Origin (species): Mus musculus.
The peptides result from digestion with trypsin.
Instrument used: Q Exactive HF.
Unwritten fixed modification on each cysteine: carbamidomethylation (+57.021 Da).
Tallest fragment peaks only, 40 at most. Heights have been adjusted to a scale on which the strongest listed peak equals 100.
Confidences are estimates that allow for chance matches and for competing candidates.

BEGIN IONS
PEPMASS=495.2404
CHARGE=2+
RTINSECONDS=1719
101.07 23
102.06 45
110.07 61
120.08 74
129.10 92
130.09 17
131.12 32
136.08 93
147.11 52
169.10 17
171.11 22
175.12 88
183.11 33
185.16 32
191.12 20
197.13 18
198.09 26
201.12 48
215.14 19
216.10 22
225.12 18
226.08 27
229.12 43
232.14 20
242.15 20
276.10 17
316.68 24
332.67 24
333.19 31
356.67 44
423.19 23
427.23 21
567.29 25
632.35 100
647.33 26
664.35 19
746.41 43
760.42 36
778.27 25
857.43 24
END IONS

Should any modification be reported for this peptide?
Yes. Modification entry: cyclisation to pyroglutamate on the N-terminus.

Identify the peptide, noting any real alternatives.
1) (-17.03)-QVDPAYTGR	probable

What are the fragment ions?
Imm-Y 136.08, y1 175.12, a2 183.11, y3 333.19, y5 567.29, y6++ 332.67, b4 423.19, Imm-Q 101.07, y2 232.14, y6 664.35